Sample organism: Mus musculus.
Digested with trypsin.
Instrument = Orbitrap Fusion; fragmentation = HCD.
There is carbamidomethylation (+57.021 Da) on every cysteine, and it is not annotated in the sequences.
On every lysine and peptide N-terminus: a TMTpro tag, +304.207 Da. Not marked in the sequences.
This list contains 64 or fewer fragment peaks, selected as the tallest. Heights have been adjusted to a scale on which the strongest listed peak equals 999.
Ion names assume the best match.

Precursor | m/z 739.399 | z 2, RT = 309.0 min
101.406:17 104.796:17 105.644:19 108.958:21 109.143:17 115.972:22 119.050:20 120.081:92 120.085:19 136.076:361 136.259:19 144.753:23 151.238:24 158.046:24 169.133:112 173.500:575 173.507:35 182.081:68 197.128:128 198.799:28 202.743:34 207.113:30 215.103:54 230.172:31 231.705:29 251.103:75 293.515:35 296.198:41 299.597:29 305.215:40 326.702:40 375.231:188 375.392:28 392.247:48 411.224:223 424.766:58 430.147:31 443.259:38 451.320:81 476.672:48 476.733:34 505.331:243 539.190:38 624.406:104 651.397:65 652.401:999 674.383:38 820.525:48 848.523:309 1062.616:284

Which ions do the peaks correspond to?
- y(1) +Y, 182.081
- b(1) +S, 392.247
- b(2) +L, 505.331
- b(3) +F, 652.401
- b(5) +PV, 848.523
- b(7) +VD, 1062.616
- a(3), 624.406
- a(5), 820.525
- int PV-CO, 169.133
- int PV, 197.128
- int VD, 215.103
- int PVV, 296.198
- int PVVD, 411.224
- imm F, 120.081
- imm Y, 136.076
- whole tag, 305.215

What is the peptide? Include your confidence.
#1 SLFPVVDYAY	confident, 99%